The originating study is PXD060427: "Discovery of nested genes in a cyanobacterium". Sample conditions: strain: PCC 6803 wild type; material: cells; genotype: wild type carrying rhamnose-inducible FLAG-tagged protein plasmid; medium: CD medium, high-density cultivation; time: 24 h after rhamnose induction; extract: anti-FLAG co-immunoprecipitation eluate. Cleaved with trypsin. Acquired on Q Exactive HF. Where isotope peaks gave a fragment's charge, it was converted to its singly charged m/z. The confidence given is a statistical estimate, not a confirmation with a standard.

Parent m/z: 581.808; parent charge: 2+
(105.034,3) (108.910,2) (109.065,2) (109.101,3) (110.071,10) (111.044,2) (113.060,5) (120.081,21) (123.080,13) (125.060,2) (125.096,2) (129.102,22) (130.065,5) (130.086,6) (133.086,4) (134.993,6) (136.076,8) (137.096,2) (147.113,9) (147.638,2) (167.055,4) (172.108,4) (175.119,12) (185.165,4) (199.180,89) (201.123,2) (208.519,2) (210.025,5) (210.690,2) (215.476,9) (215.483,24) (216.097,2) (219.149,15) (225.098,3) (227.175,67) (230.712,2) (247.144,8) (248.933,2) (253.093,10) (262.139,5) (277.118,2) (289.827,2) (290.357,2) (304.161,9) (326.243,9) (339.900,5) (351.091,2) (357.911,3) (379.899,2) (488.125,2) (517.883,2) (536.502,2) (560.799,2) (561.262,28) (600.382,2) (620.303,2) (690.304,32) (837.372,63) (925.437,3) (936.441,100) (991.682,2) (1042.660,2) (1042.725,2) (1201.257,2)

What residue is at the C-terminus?
Arginine, written R.

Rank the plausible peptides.
* LIVFEGAEER, probability 99%

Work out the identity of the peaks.
120.081 (imm(F)) | 175.119 (y1) | 199.180 (a2) | 219.149 (int VF-CO) | 227.175 (b2) | 247.144 (int VF) | 277.118 (int FE) | 304.161 (y2) | 326.243 (b3) | 561.262 (y5) | 690.304 (y6) | 837.372 (y7) | 936.441 (y8)

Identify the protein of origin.
Slr1220 protein (slr1220, P73463), residues 155 to 164.

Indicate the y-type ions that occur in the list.
y1, y2, y5, y6, y7 and y8.

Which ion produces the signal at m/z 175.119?
That's y1 at m/z 175.119, in other words the last residue (R), charge 1+.